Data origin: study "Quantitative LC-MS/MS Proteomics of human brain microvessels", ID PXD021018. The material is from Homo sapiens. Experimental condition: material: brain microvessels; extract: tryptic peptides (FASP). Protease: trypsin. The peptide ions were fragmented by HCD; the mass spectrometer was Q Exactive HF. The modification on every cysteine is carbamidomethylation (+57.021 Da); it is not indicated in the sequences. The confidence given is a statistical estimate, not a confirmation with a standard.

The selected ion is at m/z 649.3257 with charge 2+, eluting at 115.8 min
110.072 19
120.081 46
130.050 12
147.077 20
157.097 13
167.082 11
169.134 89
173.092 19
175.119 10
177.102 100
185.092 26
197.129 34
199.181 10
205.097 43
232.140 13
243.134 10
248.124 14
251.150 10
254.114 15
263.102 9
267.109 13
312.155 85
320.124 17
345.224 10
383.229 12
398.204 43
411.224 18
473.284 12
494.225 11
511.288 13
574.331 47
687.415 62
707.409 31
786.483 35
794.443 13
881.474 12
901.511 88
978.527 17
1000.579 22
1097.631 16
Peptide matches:
  GFDPSSPVLHEL [confident]
PTMs: none
Formula: C59H88N14O19
Theoretical neutral mass: 1296.6350 Da
Bonds covered: 7 of 11
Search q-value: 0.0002
Source protein: Syntaxin-binding protein 1 (STXBP1, P61764)
Location: 236-247
Organism: Homo sapiens
Order not fixed by the main ion series: G1-F2, P7-V8, H10-L12
Peaks accounted for:
110.07,imm H
120.08,imm F
177.10,a2
205.10,b2
243.13,y2-18
320.12,b3
398.20,y3
511.29,y4
707.41,y6
794.44,y7
881.47,y8
978.53,y9